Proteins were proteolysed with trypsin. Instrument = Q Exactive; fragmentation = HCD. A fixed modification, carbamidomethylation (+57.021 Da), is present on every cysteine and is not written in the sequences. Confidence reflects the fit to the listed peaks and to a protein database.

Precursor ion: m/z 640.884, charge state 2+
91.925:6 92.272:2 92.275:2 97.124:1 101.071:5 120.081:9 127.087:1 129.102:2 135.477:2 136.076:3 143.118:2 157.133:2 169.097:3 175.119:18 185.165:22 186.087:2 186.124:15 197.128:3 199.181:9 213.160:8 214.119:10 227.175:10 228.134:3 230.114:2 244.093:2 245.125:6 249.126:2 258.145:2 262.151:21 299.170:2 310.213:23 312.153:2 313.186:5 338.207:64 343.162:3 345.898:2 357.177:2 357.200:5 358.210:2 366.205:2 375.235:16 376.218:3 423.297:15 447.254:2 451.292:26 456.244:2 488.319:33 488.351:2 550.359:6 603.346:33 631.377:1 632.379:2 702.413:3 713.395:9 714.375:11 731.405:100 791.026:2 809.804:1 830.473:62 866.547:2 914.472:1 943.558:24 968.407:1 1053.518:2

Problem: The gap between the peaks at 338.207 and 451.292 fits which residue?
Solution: The spacing of 113.085 matches leucine or isoleucine (L/I), whose residue mass is 113.084.

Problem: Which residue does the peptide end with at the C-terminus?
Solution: It is arginine (R).

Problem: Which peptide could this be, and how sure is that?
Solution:
1. [Gln->pyro-Glu]-QLILVQDILSR: 99%

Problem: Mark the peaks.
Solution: {"101.071": "imm Q", "175.119": "y1+", "185.165": "internal LV-CO", "197.128": "a2+", "199.181": "internal LI-CO", "213.160": "internal LV", "227.175": "internal LI", "228.134": "internal VQ", "244.093": "internal QD", "245.125": "y2-NH3+", "262.151": "y2+", "310.213": "a3+", "338.207": "b3+", "343.162": "internal VQD", "357.177": "internal QDI", "357.200": "y6-H2O++", "358.210": "y3-NH3+", "366.205": "y6++", "375.235": "y3+", "423.297": "a4+", "451.292": "b4+", "456.244": "internal LVQD", "488.319": "y4+", "550.359": "b5+", "603.346": "y5+", "713.395": "y6-H2O+", "714.375": "y6-NH3+", "731.405": "y6+", "830.473": "y7+", "943.558": "y8+"}